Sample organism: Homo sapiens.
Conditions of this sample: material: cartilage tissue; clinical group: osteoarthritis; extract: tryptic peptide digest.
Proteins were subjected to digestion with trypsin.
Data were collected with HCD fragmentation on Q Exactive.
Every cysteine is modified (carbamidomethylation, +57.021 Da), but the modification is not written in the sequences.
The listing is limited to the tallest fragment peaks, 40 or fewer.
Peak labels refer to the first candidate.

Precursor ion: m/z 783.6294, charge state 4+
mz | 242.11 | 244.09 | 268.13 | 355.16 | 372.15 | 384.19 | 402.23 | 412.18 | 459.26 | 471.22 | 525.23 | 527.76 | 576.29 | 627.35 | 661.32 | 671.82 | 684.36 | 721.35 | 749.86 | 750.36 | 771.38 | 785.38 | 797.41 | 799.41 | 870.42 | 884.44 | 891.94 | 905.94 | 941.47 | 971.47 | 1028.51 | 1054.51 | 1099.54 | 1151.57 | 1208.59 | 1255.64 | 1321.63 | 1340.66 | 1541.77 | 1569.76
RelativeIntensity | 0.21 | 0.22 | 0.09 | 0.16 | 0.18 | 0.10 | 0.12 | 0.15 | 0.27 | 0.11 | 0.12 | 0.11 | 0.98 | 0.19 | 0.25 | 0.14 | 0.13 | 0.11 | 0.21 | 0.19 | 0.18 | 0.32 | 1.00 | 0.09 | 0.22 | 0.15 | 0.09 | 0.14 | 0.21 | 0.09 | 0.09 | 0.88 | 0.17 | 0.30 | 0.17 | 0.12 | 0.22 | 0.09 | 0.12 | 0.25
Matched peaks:
y4: 402.23
y5 +G: 459.26
y7 +PA: 627.35
y8 +G: 684.36
y9 +P[Oxidation]: 797.41
y10 +S: 884.44
y11 +G: 941.47
y12 +P[Oxidation]: 1054.51
y12^2: 527.76
y13 +P: 1151.57
y13^2: 576.29
y14 +G: 1208.59
y15 +P[Oxidation]: 1321.63
y15^2: 661.32
b3 +DGA: 244.09
b5 +AG: 372.15
b6 +V: 471.22
b15^2: 671.82
b16^2 +V: 721.35
b17^2 +G: 749.86
b18 +A: 1569.76
b18^2: 785.38
b20^2 +P[Oxidation]G: 870.42
b21^2 +A: 905.94
a18: 1541.77
int(GAP[Oxidation]): 242.11
int(P[Oxidation]GP): 268.13
int(P[Oxidation]GAP[Oxidation]): 355.16
int(P[Oxidation]GAP[Oxidation]G): 412.18
int(P[Oxidation]GPP[Oxidation]GS): 525.23
Leading candidate: DGAAGVKGDRGETGAVGAP[Oxidation]GAP[Oxidation]GPP[Oxidation]GSP[Oxidation]GPAGPTGK (moderate)
Precursor neutral mass: 3130.488 Da